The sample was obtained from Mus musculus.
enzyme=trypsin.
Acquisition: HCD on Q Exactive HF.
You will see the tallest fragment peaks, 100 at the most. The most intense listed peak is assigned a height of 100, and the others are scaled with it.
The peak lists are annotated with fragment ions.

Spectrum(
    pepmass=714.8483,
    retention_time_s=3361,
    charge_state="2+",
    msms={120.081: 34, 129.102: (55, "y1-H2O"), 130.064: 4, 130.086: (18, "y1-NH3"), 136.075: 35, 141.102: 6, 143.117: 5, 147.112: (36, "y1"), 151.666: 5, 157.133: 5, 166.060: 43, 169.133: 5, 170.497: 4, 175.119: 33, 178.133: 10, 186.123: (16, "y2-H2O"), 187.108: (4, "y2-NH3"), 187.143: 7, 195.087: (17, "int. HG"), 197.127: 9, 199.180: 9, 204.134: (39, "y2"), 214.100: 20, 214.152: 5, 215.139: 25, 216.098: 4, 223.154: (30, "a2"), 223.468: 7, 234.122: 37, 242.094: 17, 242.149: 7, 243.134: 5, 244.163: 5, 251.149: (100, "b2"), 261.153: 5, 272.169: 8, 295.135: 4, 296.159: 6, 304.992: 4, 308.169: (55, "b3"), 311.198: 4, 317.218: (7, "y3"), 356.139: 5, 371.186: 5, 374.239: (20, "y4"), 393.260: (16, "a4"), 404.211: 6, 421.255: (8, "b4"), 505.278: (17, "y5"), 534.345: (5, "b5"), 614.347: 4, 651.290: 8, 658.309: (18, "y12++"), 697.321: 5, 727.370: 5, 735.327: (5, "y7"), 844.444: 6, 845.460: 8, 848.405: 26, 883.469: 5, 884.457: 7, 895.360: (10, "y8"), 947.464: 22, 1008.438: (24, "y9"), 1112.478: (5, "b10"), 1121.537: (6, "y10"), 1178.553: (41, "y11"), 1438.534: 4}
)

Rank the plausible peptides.
LHGILC[Carbamidomethyl]DDMGLGK
Certainty: secure